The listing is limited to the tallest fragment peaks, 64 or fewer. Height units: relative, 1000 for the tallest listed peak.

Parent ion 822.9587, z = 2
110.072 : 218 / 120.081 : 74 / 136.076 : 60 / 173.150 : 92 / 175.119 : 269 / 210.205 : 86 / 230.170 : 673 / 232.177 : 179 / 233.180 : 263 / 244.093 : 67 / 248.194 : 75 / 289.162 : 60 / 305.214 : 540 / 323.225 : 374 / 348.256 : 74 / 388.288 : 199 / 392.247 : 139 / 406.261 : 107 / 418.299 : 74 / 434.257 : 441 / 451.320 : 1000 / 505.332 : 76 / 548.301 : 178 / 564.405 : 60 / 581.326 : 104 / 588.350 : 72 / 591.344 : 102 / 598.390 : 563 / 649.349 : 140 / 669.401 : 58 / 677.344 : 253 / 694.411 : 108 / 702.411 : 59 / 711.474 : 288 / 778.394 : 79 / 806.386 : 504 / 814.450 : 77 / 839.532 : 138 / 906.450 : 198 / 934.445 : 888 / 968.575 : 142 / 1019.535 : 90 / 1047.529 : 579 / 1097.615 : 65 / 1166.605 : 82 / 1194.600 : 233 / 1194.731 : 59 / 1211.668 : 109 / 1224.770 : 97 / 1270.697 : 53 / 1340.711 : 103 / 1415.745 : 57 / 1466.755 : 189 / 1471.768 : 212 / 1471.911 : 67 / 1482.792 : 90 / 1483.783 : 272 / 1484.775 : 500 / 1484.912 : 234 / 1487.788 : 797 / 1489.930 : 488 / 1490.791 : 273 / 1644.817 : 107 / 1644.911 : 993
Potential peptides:
#1 [+304.2071]-ENEEQLFK[+304.2071] (prob. 0.99)
Elemental formula: C61[13C]14H119N13[15N]4O23 | Explained intensity: 52% | Cleavages seen: 7 of 7 | Source protein: Pleckstrin homology domain-containing family M member 2 (PLEKHM2, Q8IWE5) | Organism: Homo sapiens | Stretches of unproven order: none
Peak annotations:
120.081 → imm(F)
305.214 → tag ion
406.261 → a1
434.257 → b1
451.320 → y1
548.301 → b2
598.390 → y2
649.349 → a3
677.344 → b3
711.474 → y3
778.394 → a4
806.386 → b4
814.450 → precursor-NH3++
839.532 → y4
906.450 → a5
934.445 → b5
968.575 → y5
1019.535 → a6
1047.529 → b6
1097.615 → y6
1166.605 → a7
1194.600 → b7
1211.668 → y7
1644.911 → precursor

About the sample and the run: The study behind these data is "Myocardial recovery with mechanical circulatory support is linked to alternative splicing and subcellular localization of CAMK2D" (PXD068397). The sample comes from Homo sapiens. The proteins had been digested by trypsin. Data were collected on Q Exactive HF-X. Note that fragments of known charge are reported as if singly charged.